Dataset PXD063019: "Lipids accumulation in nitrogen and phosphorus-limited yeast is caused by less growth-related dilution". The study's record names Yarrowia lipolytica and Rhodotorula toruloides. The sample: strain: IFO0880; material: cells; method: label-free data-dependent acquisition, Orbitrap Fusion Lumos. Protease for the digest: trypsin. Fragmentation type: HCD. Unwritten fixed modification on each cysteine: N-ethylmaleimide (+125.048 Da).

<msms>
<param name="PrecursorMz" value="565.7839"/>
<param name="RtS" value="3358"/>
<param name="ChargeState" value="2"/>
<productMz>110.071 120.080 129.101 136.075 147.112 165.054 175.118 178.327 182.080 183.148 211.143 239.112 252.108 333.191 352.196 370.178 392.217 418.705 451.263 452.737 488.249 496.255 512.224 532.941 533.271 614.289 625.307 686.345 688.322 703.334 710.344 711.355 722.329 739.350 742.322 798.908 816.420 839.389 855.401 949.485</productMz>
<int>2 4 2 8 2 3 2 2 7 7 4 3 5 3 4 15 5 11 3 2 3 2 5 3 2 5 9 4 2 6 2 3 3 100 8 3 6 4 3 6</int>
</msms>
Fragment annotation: 739.350 b6 | 370.178 b6++ | 418.705 b7++ | 625.307 b5 | 136.075 imm Y | 183.148 int. PL-CO | 182.080 y1 | 949.485 b8 | 252.108 b2 | 392.217 y3 | 512.224 b4 | 211.143 int. PL | 488.249 y4-H2O | 722.329 b6-NH3 | 711.355 a6 | 110.071 imm H
Proposed peptides:
- NHPYLNPLY (0.99)
Modifications: none
Calculated monoisotopic mass: 1129.5556 Da
Mass error: -2.1 ppm
Cleavages seen: 6 of 8
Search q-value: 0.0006
Order not shown by the fragments: N1-H2, P3-Y4